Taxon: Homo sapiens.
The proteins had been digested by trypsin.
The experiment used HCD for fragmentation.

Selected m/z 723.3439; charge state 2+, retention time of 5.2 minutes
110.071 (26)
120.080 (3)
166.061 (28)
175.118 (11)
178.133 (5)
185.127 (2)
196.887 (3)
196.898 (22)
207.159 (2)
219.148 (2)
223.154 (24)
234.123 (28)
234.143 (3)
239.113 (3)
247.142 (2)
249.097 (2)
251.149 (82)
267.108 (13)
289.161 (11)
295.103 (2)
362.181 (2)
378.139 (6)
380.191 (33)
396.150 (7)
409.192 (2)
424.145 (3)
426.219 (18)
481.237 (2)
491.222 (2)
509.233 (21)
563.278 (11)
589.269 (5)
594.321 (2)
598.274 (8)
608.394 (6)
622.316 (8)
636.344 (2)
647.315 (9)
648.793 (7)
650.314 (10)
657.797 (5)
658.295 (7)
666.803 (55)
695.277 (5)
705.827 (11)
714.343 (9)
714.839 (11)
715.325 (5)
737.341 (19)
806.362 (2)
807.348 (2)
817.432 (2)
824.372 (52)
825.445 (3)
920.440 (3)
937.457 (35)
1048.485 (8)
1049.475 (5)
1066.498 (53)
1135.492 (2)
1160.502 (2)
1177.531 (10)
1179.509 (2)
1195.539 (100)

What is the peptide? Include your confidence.
LHEELSSSHHNR
P(correct): 99%

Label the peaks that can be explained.
Imm-H: 110.071
y(1): 175.118
a(2): 223.154
internal-HE-CO: 239.113
internal-HE-H2O: 249.097
b(2): 251.149
internal-HE: 267.108
y(2): 289.161
b(3)-H2O: 362.181
internal-HEE-H2O: 378.139
b(3): 380.191
internal-HEE: 396.150
y(3)-NH3: 409.192
y(3): 426.219
a(4): 481.237
b(4)-H2O: 491.222
b(4): 509.233
y(4): 563.278
y(10)-H2O++: 589.269
a(5): 594.321
y(10)++: 598.274
b(5): 622.316
y(5): 650.314
y(11)-H2O++: 657.797
y(11)-NH3++: 658.295
y(11)++: 666.803
parent-H2O++: 714.343
parent-H2O++ M+1: 714.839
y(6): 737.341
y(7)-H2O: 806.362
y(7)-NH3: 807.348
y(7): 824.372
y(8): 937.457
y(9)-H2O: 1048.485
y(9)-NH3: 1049.475
y(9): 1066.498
y(10)-H2O: 1177.531
y(10): 1195.539

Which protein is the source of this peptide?
Corepressor interacting with RBPJ 1 (CIR1, Q86X95), residues 318 to 329.

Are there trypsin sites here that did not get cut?
None were missed.

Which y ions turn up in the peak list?
y1, y2, y3, y4, y5, y6, y7, y8, y9, y10 and y11.

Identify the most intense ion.
That's y(10) at m/z 1195.539, in other words the last 10 residues (EELSSSHHNR), charge 1+.